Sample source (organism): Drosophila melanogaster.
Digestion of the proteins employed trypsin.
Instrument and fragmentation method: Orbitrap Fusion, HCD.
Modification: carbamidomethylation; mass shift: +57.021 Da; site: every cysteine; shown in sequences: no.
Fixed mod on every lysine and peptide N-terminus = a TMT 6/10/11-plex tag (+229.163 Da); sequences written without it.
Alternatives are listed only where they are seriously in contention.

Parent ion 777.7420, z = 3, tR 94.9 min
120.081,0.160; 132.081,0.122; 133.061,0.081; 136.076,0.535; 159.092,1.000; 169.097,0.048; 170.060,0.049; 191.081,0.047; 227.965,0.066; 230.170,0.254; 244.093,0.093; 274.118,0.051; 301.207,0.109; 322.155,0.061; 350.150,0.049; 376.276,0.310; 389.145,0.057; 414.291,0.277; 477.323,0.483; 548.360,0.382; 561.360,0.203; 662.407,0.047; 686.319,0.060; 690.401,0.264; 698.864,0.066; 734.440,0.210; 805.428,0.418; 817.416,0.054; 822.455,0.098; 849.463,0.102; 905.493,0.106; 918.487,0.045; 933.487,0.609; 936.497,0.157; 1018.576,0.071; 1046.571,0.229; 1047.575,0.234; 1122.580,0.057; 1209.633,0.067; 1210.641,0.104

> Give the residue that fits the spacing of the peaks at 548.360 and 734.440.
A residue mass of 186.079, that of tryptophan (W), matches the observed gap of 186.080.

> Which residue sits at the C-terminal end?
Lysine (K).

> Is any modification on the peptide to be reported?
None.

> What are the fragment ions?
[(376.276, "y1 +K"), (477.323, "y2 +T"), (548.360, "y3 +A"), (734.440, "y4 +W"), (849.463, "y5 +D"), (936.497, "y6 +S"), (1122.580, "y7 +W"), (301.207, "b1 +A"), (414.291, "b2 +I"), (561.360, "b3 +F"), (690.401, "b4 +E"), (805.428, "b5 +D"), (933.487, "b6 +Q"), (1046.571, "b7 +L"), (1209.633, "b8 +Y"), (918.487, "y6-18"), (662.407, "a4"), (905.493, "a6"), (1018.576, "a7"), (244.093, "DQ internal"), (274.118, "WS internal"), (322.155, "YW-28 internal"), (350.150, "YW internal"), (389.145, "WSD internal"), (120.081, "immonium F"), (136.076, "immonium Y"), (159.092, "immonium W"), (230.170, "whole tag"), (1047.575, "b7 M+1")]

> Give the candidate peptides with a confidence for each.
1. AIFEDQLYWSDWATK (confidence 0.99)